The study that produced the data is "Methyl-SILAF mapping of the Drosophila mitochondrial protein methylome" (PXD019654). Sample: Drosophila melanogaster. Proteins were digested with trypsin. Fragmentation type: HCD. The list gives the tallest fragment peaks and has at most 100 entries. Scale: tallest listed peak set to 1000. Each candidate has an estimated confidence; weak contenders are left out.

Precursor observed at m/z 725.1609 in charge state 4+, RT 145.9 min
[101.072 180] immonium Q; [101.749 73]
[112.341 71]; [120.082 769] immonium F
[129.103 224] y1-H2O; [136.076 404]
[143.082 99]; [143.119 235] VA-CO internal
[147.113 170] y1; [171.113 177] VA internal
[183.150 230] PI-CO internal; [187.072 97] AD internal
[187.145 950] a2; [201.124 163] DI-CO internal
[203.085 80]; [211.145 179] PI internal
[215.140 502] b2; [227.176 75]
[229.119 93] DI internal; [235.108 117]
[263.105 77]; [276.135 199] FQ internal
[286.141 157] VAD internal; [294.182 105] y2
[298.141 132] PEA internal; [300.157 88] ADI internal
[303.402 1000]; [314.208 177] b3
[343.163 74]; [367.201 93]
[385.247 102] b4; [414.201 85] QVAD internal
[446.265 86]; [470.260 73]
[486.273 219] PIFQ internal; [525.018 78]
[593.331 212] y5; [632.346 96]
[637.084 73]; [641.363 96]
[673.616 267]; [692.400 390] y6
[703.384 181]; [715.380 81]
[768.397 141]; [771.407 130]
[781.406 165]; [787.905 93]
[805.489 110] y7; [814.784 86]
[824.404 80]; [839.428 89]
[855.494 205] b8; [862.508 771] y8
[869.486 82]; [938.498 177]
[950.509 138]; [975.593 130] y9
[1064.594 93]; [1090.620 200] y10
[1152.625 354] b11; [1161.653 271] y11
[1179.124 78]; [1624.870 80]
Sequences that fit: {"TIVAINKDPEAPIFQVADIGIVADLFK": 0.99}
Molecular formula: C135H217N31O39 | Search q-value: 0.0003 | Source protein: LD07532p (wal, Q7KLW5) | Residues: 305-331 | Species: Drosophila melanogaster | Precursor neutral mass: 2896.614 Da | Order not shown by the fragments: T1-I2, I5-D8, P9-A11, P12-V16, A23-L25